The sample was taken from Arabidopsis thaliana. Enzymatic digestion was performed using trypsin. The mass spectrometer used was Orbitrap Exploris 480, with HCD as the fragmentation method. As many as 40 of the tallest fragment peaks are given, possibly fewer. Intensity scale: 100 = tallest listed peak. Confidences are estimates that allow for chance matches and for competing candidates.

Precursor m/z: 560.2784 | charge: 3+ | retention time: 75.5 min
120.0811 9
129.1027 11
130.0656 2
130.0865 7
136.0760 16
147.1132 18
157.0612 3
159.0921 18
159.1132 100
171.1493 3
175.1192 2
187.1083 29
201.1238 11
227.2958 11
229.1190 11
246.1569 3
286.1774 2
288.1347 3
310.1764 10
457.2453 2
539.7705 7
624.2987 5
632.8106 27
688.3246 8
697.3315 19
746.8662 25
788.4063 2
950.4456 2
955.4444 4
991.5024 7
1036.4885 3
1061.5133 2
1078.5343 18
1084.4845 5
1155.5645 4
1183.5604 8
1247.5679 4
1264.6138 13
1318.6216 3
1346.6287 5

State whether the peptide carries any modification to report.
Nope.

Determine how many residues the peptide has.
Residues: 14.

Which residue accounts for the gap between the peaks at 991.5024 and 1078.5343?
Delta = 87.0319; match: serine (S) (residue mass 87.0320).

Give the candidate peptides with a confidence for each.
SVVEWSGSRSFFYK
How sure: 99%
Alternatives: nothing close

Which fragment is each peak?
Imm-F	120.0811
y_1-H2O	129.1027
y_1-NH3	130.0865
Imm-Y	136.0760
y_1	147.1132
Imm-W	159.0921
a_2	159.1132
b_2	187.1083
VE-CO internal	201.1238
VE internal	229.1190
b_3	286.1774
y_2	310.1764
y_3	457.2453
y_9²⁺	539.7705
y_10-NH3²⁺	624.2987
y_10²⁺	632.8106
y_11²⁺	697.3315
y_12²⁺	746.8662
y_8	991.5024
y_9-NH3	1061.5133
y_9	1078.5343
y_10	1264.6138

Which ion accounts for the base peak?
m/z 159.1132 is a_2: the first 2 residues (SV), charge 1+, minus CO.

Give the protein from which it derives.
Acetyl-CoA carboxylase 1 (ACC1, Q38970), residues 2120 to 2133; number of other genes with the same peptide: 7.

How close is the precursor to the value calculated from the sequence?
Using the theoretical m/z of 560.2790, one obtains an error of -1.0 ppm.